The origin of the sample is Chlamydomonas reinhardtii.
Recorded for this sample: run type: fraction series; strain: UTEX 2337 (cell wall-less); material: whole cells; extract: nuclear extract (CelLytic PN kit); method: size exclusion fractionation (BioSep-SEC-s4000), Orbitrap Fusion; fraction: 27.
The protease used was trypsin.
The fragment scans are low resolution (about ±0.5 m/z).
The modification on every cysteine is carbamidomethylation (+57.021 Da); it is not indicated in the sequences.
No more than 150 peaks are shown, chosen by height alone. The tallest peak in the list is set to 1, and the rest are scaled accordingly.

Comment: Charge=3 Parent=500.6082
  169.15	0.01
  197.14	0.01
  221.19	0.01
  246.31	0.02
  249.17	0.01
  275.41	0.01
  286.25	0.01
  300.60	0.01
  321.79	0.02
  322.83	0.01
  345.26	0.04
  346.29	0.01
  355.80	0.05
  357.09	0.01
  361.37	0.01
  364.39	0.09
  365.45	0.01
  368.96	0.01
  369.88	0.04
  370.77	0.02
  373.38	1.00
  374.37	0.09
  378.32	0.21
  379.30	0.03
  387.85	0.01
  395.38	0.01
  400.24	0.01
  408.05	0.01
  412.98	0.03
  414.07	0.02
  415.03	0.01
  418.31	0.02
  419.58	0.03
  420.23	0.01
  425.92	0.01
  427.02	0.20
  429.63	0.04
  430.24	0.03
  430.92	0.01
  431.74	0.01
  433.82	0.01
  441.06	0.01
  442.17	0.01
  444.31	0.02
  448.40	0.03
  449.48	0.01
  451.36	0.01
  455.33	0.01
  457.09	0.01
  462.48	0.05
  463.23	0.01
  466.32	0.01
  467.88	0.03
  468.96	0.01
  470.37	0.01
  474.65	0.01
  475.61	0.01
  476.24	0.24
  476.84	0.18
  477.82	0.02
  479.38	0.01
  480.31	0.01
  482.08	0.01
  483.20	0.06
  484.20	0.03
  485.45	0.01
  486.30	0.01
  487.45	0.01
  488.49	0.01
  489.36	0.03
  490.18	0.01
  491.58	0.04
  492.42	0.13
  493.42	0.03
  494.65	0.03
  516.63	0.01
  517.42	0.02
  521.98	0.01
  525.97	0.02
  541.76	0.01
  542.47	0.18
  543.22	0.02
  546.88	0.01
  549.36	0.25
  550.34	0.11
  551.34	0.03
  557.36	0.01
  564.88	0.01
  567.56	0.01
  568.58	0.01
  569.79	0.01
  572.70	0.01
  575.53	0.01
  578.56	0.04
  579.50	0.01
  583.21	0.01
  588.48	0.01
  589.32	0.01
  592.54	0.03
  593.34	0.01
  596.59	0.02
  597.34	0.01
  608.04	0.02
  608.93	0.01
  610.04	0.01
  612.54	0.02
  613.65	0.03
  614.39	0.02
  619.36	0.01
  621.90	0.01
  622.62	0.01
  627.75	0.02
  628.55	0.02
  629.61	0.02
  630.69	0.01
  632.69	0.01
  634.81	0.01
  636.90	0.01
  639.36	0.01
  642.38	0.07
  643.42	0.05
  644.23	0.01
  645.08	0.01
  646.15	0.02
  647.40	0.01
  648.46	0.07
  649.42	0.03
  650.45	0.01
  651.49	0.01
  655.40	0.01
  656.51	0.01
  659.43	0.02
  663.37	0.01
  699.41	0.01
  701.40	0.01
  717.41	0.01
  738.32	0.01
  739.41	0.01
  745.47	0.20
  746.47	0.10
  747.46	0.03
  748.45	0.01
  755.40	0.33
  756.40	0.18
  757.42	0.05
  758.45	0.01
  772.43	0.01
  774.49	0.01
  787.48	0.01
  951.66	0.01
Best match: YNHVQIPVGFVAR [0.99]
Mods: none; Precursor mass error: -1.1 ppm; Intensity explained: 58%; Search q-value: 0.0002; Taxon: Chlamydomonas reinhardtii; Order not fixed by the main ion series: Y1-Q5, A12-R13
Interpreted peaks: {"246.31": "y2", "345.26": "y3", "492.42": "y4", "549.36": "y5", "648.46": "y6", "745.47": "y7", "373.38": "y7++", "642.38": "b5", "321.79": "b5++", "755.40": "b6", "378.32": "b6++", "427.02": "b7++", "476.24": "b8++", "364.39": "y7-H2O++", "614.39": "a5", "493.42": "y4 iso1", "550.34": "y5 iso1", "649.42": "y6 iso1", "746.47": "y7 iso1", "756.40": "b6 iso1"}